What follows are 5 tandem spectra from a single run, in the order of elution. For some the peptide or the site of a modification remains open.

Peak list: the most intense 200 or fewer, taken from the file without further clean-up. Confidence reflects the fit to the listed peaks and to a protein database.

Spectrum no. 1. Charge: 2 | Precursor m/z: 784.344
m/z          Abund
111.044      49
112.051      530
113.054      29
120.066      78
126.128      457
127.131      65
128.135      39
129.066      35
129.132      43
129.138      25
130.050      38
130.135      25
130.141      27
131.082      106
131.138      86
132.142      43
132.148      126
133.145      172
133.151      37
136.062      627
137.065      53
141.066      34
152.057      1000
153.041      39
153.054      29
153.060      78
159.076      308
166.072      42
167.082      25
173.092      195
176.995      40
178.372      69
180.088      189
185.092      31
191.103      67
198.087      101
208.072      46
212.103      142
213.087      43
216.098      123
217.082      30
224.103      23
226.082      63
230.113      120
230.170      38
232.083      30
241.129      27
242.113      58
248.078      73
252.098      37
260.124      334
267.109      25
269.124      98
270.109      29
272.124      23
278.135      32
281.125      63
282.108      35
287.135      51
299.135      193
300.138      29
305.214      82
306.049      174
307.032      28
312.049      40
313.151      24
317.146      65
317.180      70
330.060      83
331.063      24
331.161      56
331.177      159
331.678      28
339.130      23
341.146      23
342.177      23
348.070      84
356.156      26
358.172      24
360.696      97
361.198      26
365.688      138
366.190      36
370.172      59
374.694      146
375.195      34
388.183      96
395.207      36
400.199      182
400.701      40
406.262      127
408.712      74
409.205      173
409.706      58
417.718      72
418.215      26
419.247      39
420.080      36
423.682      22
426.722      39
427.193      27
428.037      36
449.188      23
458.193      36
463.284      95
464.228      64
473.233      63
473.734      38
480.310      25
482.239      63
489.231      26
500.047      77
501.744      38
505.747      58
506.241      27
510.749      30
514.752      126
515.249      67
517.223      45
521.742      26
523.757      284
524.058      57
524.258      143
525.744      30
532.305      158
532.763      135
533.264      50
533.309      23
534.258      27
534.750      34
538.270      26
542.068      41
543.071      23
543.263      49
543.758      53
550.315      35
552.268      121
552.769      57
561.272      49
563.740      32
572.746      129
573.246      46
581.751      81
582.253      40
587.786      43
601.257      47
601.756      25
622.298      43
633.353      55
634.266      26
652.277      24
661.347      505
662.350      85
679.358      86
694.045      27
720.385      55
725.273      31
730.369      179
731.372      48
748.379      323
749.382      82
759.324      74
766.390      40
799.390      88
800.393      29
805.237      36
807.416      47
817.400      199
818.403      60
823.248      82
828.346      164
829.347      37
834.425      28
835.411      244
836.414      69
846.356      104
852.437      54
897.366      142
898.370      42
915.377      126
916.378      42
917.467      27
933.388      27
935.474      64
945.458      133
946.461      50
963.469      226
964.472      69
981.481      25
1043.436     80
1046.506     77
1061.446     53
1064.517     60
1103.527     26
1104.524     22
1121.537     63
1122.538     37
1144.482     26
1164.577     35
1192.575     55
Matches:
1. (+304.21)-TGS(+79.97)ESSQTGASAT (confidence 99%)
Elemental formula: C52[13C]7H100N15[15N]2O30P
Organism: Mus musculus
Cleavage: one end was not made by the enzyme
Peak assignments:
120.066: y1
191.103: y2
278.135: y3
406.262: b1
463.284: b2
759.324: b4
846.356: b5
933.388: b6
1061.446: b7
173.092: y2-H2O
260.124: y3-H2O
331.161: y4-H2O
388.183: y5-H2O
489.231: y6-H2O
532.305: b3-H3PO4
661.347: b4-H3PO4
748.379: b5-H3PO4
828.346: b5-H2O
835.411: b6-H3PO4
915.377: b6-H2O
963.469: b7-H3PO4
1043.436: b7-H2O
1064.517: b8-H3PO4
1144.482: b8-H2O
1121.537: b9-H3PO4
1192.575: b10-H3PO4
198.087: GAS-H2O internal
212.103: TGA-H2O internal
216.098: GAS internal
230.113: TGA internal
269.124: QTG-H2O internal
287.135: QTG internal
299.135: SQT-H2O internal
317.146: SQT internal
358.172: QTGA internal
305.214: whole tag
126.128: reporter
127.131: reporter
128.135: reporter
129.132: reporter
129.138: reporter
130.135: reporter
130.141: reporter
131.138: reporter
132.142: reporter
132.148: reporter
133.145: reporter
133.151: reporter
300.138: SQT-H2O internal M+1
533.309: b3-H3PO4 M+1
662.350: b4-H3PO4 M+1
749.382: b5-H3PO4 M+1
829.347: b5-H2O M+1
836.414: b6-H3PO4 M+1
916.378: b6-H2O M+1
964.472: b7-H3PO4 M+1
1122.538: b9-H3PO4 M+1

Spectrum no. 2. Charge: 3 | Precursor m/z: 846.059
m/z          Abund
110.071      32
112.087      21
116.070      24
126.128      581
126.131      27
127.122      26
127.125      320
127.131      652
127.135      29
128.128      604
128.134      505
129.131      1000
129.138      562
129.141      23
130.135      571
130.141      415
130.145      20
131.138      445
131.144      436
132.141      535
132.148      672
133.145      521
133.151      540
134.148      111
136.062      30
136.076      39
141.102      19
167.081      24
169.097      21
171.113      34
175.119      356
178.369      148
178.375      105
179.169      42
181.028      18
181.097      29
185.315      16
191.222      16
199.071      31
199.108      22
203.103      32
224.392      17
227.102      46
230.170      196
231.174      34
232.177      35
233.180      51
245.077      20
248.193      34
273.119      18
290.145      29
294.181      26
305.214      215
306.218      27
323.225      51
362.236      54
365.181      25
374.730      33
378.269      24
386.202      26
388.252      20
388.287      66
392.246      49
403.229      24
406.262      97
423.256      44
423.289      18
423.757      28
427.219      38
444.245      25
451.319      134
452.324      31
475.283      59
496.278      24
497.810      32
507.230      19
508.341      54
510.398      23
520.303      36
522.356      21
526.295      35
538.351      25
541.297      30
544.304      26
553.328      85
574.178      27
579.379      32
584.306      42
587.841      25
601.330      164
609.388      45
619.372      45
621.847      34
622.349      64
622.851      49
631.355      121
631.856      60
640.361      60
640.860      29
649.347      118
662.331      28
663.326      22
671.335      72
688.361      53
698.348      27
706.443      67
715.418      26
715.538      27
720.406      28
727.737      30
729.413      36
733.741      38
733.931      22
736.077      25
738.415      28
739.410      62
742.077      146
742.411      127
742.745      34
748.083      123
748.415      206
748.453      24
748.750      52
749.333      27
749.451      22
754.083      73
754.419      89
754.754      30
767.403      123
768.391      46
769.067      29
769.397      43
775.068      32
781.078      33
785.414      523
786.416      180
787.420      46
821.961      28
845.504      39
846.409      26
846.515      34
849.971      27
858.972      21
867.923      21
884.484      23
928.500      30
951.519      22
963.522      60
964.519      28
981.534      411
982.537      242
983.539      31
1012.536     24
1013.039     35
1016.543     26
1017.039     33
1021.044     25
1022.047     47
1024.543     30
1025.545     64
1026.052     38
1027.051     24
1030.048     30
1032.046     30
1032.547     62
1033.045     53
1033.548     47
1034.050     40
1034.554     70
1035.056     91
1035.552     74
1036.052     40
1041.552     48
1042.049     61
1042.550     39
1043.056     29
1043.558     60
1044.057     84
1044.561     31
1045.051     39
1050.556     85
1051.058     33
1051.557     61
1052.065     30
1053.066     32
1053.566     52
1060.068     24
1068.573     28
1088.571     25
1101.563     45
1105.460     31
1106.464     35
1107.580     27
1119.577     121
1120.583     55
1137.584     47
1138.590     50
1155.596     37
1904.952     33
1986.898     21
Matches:
1. (+304.21)-TS(+79.97)S(+79.97)K(+304.21)ESS(+79.97)PVPSPTLDR (confidence 55%)
2. (+304.21)-TS(+79.97)SK(+304.21)ES(+79.97)S(+79.97)PVPSPTLDR (confidence 20%)
3. (+304.21)-TS(+79.97)S(+79.97)K(+304.21)ES(+79.97)SPVPSPTLDR (confidence 15%)
4. (+304.21)-TSS(+79.97)K(+304.21)ES(+79.97)S(+79.97)PVPSPTLDR (confidence 5%)
The peaks do not settle the modification site.
Organism: Mus musculus
Peak assignments (first sequence):
175.119: y1
290.145: y2
403.229: y3
601.330: y5
688.361: y6
785.414: y7
884.484: y8
981.534: y9
406.262: b1
273.119: y2-NH3
386.202: y3-NH3
584.306: y5-NH3
671.335: y6-NH3
767.403: y7-H2O
768.391: y7-NH3
963.522: y9-H2O
1050.556: y10-H3PO4
1137.584: y11-H3PO4
849.971: y13-H3PO4++
475.283: b2-H3PO4
378.269: a1
294.181: PVP internal
427.219: PTLD internal
496.278: PSPTL internal
112.087: immonium R-NH3
305.214: whole tag
126.128: reporter
126.131: reporter
127.122: reporter
127.125: reporter
127.131: reporter
127.135: reporter
128.128: reporter
128.134: reporter
129.131: reporter
129.138: reporter
129.141: reporter
130.135: reporter
130.141: reporter
130.145: reporter
131.138: reporter
131.144: reporter
132.141: reporter
132.148: reporter
133.145: reporter
133.151: reporter
134.148: reporter
306.218: whole tag M+1
769.397: y7-NH3 M+1
786.416: y7 M+1
787.420: y7 M+2
964.519: y9-H2O M+1
982.537: y9 M+1
983.539: y9 M+2
1051.557: y10-H3PO4 M+1
1138.590: y11-H3PO4 M+1

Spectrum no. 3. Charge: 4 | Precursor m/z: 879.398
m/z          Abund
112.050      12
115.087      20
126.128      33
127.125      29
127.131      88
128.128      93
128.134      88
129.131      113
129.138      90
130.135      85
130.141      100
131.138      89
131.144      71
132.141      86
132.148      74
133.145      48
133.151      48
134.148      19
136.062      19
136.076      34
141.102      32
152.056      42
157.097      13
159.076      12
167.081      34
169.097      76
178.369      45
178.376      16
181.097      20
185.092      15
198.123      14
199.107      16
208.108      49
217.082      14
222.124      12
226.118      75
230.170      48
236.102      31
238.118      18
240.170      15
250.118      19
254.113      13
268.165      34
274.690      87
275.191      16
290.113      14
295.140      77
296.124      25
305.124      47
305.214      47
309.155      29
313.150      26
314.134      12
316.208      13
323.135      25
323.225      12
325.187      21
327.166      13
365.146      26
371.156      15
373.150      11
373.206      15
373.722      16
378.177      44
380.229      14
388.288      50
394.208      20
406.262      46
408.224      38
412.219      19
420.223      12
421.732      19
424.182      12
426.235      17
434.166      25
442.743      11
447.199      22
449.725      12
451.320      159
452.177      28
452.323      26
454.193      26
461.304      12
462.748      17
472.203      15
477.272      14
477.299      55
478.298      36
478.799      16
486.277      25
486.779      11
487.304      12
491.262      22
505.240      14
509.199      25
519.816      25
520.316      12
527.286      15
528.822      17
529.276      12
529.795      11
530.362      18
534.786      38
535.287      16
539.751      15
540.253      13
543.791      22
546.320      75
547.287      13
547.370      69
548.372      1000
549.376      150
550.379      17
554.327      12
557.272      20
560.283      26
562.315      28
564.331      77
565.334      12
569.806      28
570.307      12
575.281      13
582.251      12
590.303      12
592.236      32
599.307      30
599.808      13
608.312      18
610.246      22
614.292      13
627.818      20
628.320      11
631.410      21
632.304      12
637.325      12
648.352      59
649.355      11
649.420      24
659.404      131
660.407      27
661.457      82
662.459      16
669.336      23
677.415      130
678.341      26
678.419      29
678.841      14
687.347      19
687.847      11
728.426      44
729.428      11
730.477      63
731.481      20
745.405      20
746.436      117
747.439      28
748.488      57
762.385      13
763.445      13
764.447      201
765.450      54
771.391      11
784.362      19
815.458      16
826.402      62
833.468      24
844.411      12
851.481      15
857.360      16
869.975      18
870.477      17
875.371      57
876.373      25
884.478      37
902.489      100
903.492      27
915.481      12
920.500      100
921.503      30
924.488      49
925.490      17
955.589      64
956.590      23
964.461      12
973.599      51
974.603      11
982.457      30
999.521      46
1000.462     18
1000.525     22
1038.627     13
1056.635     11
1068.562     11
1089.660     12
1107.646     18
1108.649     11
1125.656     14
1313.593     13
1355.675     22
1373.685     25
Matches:
1. (+304.21)-TASISSS(+79.97)PSEGT(+79.97)PAVGSYGC(+57.02)T(+79.97)PQSLPK(+304.21) (confidence 55%)
2. (+304.21)-TASISSS(+79.97)PS(+79.97)EGTPAVGSYGC(+57.02)T(+79.97)PQSLPK(+304.21) (confidence 30%)
3. (+304.21)-TASISSS(+79.97)PSEGT(+79.97)PAVGS(+79.97)YGC(+57.02)TPQSLPK(+304.21) (confidence 5%)
The peaks do not settle the modification site.
Organism: Mus musculus
Peak assignments (first sequence):
451.320: y1
548.372: y2
274.690: y2++
661.457: y3
748.488: y4
973.599: y6
487.304: y6++
406.262: b1
477.299: b2
564.331: b3
677.415: b4
764.447: b5
851.481: b6
530.362: y2-H2O
730.477: y4-H2O
955.589: y6-H2O
1056.635: y7-H3PO4
528.822: y7-H3PO4++
924.488: y15-H3PO4++
964.461: y15-H2O++
546.320: b3-H2O
659.404: b4-H2O
746.436: b5-H2O
833.468: b6-H2O
920.500: b7-H3PO4
1000.462: b7-H2O
1313.593: b10-H2O
649.420: a4
141.102: PA-CO internal
157.097: VG internal
159.076: AS internal
167.081: PS-H2O internal
169.097: PA internal
185.092: PS internal
198.123: PQ-CO internal
217.082: SE internal
226.118: PQ internal
268.165: PAV internal
295.140: PQS-H2O internal
296.124: PSE-H2O internal
313.150: PQS internal
314.134: PSE internal
325.187: PAVG internal
365.146: GSYG internal
371.156: PSEG internal
412.219: PAVGS internal
426.235: PQSL internal
575.281: PAVGSY internal
136.076: immonium Y
305.214: whole tag
126.128: reporter
127.125: reporter
127.131: reporter
128.128: reporter
128.134: reporter
129.131: reporter
129.138: reporter
130.135: reporter
130.141: reporter
131.138: reporter
131.144: reporter
132.141: reporter
132.148: reporter
133.145: reporter
133.151: reporter
134.148: reporter
275.191: y2++ M+1
452.323: y1 M+1
478.298: b2 M+1
549.376: y2 M+1
550.379: y2 M+2
565.334: b3 M+1
660.407: b4-H2O M+1
662.459: y3 M+1
678.419: b4 M+1
731.481: y4-H2O M+1
747.439: b5-H2O M+1
765.450: b5 M+1
921.503: b7-H3PO4 M+1
956.590: y6-H2O M+1
974.603: y6 M+1

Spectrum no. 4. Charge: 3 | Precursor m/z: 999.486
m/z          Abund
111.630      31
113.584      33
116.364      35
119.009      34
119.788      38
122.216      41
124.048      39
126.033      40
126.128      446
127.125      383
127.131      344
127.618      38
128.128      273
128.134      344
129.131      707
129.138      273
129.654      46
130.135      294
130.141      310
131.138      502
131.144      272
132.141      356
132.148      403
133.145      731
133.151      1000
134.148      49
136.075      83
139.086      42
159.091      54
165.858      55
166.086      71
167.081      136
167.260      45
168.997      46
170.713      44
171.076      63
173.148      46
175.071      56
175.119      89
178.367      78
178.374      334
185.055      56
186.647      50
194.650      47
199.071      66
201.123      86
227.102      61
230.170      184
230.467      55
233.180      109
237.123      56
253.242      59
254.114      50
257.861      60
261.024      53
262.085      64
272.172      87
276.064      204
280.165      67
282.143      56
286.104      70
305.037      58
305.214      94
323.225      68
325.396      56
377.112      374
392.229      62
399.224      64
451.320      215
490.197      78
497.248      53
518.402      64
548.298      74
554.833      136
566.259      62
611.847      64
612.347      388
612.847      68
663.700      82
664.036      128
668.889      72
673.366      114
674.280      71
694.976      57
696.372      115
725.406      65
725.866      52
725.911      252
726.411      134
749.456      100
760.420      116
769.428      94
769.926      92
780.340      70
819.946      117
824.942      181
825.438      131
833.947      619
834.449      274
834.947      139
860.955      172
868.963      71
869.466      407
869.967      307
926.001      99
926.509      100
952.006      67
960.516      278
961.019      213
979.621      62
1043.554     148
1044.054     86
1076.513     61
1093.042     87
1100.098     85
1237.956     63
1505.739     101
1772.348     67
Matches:
1. (+304.21)-NK(+304.21)QEDLNSEALS(+79.97)PSITC(+57.02)DLSS (confidence 95%)
Elemental formula: C109[13C]14H205N28[15N]4O49PS
Organism: Mus musculus
Cleavage: one end was not made by the enzyme
Peak assignments:
979.621: b3
554.833: b4++
612.347: b5++
668.889: b6++
725.911: b7++
769.428: b8++
833.947: b9++
869.466: b10++
926.001: b11++
175.071: y2-H2O
760.420: b8-H2O++
824.942: b9-H2O++
860.955: b10-NH3++
960.516: b12-H3PO4++
1093.042: b14-NH3++
377.112: TC(+57.02)D internal
399.224: PSIT internal
490.197: ITC(+57.02)D internal
674.280: PSITC(+57.02)D internal
305.214: whole tag
126.128: reporter
127.125: reporter
127.131: reporter
128.128: reporter
128.134: reporter
129.131: reporter
129.138: reporter
130.135: reporter
130.141: reporter
131.138: reporter
131.144: reporter
132.141: reporter
132.148: reporter
133.145: reporter
133.151: reporter
134.148: reporter
612.847: b5++ M+1
726.411: b7++ M+1
769.926: b8++ M+1
825.438: b9-H2O++ M+1
834.449: b9++ M+1
834.947: b9++ M+2
869.967: b10++ M+1
926.509: b11++ M+1
961.019: b12-H3PO4++ M+1

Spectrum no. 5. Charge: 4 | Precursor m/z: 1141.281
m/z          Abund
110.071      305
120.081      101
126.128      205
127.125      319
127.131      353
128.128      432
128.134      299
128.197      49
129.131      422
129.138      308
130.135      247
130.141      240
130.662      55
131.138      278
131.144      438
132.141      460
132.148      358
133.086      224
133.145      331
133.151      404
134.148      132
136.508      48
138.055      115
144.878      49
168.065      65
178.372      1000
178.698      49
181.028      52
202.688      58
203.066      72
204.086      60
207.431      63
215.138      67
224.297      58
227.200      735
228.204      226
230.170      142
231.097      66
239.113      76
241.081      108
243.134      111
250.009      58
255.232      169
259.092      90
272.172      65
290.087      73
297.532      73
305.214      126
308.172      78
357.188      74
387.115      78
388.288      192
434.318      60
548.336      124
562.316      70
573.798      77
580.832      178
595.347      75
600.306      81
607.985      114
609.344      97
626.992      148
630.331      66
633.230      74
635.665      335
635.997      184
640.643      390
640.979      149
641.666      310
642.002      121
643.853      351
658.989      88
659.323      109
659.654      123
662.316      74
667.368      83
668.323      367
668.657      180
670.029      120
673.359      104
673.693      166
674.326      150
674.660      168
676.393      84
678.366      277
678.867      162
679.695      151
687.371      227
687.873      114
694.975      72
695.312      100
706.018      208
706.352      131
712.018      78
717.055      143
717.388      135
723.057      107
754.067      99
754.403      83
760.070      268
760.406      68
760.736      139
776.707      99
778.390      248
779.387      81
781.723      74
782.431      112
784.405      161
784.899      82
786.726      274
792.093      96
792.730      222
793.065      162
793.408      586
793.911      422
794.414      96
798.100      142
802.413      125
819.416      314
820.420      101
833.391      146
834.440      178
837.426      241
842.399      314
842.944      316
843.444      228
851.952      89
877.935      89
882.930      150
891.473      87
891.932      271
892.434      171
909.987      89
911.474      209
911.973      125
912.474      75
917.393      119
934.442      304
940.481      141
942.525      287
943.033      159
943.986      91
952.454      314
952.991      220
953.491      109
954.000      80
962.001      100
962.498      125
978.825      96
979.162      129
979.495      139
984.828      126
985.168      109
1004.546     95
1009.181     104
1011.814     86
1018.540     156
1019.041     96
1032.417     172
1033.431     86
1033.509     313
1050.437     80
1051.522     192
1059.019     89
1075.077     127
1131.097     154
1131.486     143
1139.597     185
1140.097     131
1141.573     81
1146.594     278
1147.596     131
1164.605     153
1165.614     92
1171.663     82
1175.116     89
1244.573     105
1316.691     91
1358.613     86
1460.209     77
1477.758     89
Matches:
1. (+304.21)-GEATDLLRGS(+79.97)SPDVHTLLEITEES(+79.97)DAVLVDK(+304.21)SDS(+79.97)D (confidence 35%)
2. (+304.21)-GEATDLLRGS(+79.97)SPDVHTLLEITEES(+79.97)DAVLVDK(+304.21)S(+79.97)DSD (confidence 20%)
3. (+304.21)-GEATDLLRGS(+79.97)SPDVHTLLEIT(+79.97)EESDAVLVDK(+304.21)SDS(+79.97)D (confidence 10%)
4. (+304.21)-GEATDLLRGSS(+79.97)PDVHTLLEITEES(+79.97)DAVLVDK(+304.21)SDS(+79.97)D (confidence 10%)
The peaks do not settle the modification site.
Peak assignments (first sequence):
1050.437: y6
562.316: b3
778.390: b5
891.473: b6
580.832: b8++
609.344: b9++
842.399: b13++
891.932: b14++
640.643: b15+++
674.326: b16+++
712.018: b17+++
792.730: b19+++
203.066: y2-H3PO4
837.426: y5-H3PO4
917.393: y5-H2O
952.454: y6-H3PO4
1032.417: y6-H2O
1051.522: y7-H3PO4
1131.486: y7-H2O
1164.605: y8-H3PO4
1244.573: y8-H2O
643.853: b10-H3PO4++
687.371: b11-H3PO4++
793.408: b13-H3PO4++
833.391: b13-H2O++
842.944: b14-H3PO4++
882.930: b14-H2O++
911.474: b15-H3PO4++
962.001: b16-H3PO4++
1018.540: b17-H3PO4++
1059.019: b17-NH3++
1075.077: b18-H3PO4++
1139.597: b19-H3PO4++
110.071: immonium H
305.214: whole tag
126.128: reporter
127.125: reporter
127.131: reporter
128.128: reporter
128.134: reporter
129.131: reporter
129.138: reporter
130.135: reporter
130.141: reporter
131.138: reporter
131.144: reporter
132.141: reporter
132.148: reporter
133.145: reporter
133.151: reporter
134.148: reporter
640.979: b15+++ M+1
674.660: b16+++ M+1
687.873: b11-H3PO4++ M+1
779.387: b5 M+1
793.065: b19+++ M+1
793.911: b13-H3PO4++ M+1
794.414: b13-H3PO4++ M+2
843.444: b14-H3PO4++ M+1
892.434: b14++ M+1
911.973: b15-H3PO4++ M+1
912.474: b15-H3PO4++ M+2
962.498: b16-H3PO4++ M+1
1019.041: b17-H3PO4++ M+1
1140.097: b19-H3PO4++ M+1
1165.614: y8-H3PO4 M+1

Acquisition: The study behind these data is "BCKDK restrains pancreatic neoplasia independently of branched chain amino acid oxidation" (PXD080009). Sample source (organism): Mus musculus. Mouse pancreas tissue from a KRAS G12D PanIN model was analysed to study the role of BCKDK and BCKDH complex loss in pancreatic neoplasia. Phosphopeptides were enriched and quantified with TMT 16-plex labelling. Protein digestion was performed with trypsin. Mass spectrometer: Orbitrap Fusion Lumos. Fragmentation method: HCD.